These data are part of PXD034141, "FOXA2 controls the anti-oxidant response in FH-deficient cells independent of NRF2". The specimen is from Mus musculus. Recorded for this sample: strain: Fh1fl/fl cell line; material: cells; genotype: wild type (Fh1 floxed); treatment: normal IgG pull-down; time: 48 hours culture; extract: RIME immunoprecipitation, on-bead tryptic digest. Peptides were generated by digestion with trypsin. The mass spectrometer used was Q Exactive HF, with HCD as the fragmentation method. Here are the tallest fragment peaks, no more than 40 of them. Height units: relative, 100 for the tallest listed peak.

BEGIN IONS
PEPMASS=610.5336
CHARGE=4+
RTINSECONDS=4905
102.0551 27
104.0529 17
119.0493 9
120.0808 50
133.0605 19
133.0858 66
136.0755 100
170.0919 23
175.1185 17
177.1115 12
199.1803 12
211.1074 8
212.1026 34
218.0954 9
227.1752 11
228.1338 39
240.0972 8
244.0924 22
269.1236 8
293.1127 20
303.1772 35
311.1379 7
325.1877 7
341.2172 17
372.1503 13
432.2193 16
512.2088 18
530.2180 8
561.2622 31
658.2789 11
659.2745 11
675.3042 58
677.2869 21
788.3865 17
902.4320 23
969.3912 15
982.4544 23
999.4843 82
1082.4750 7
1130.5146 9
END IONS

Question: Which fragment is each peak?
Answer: y1 +R at 175.1185, y2 +Q at 303.1772, y3 +E at 432.2193, y4 +E at 561.2622, y5 +N at 675.3042, y6 +L at 788.3865, y7 +N at 902.4320, y8 +P at 999.4843, y9 +M at 1130.5146, b2 +DQ at 244.0924, b3 +Q at 372.1503, b5 +SA at 530.2180, b6 +F at 677.2869, b8 +YE at 969.3912, b9 +I at 1082.4750, y5-NH3 at 658.2789, y8-NH3 at 982.4544, b5-H2O at 512.2088, b6-H2O at 659.2745, internal-IL-CO at 199.1803, internal-PN at 212.1026, internal-IL at 227.1752, internal-LN at 228.1338, internal-YE at 293.1127, internal-FY at 311.1379, internal-PNL at 325.1877, internal-ILN at 341.2172, immonium E at 102.0551, immonium M at 104.0529, immonium F at 120.0808, immonium Y at 136.0755

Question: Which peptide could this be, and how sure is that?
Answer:
* DQQSAFYEILNMPNLNEEQR (99%)